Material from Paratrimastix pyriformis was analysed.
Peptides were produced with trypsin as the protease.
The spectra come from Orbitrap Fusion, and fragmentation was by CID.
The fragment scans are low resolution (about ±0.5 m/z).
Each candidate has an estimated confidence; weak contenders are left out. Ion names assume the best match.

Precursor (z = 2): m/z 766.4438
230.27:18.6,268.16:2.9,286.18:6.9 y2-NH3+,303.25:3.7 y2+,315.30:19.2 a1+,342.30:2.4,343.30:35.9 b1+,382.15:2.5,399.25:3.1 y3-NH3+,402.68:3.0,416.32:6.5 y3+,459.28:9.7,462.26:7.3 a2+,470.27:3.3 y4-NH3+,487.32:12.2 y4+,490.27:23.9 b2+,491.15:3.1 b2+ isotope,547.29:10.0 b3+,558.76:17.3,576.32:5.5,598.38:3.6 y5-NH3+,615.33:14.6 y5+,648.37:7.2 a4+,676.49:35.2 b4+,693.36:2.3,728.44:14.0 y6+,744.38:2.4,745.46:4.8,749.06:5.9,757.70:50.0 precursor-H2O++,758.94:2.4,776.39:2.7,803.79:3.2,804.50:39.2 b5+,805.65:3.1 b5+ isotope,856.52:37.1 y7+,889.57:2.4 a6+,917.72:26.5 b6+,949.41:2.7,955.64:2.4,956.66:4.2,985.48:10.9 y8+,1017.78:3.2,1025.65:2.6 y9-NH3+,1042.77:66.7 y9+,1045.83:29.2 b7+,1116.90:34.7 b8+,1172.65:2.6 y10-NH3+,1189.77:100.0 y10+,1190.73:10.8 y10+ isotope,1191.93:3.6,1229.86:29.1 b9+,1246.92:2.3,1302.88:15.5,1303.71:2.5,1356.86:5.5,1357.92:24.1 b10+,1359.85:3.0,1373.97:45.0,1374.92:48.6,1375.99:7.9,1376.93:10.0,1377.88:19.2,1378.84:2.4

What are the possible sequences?
(tmt)-LFGEQLQAIQR
Confidence in the match: very high, 99%

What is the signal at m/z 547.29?
It is b3+ at m/z 547.29: the first 3 residues (LFG), charge 1+.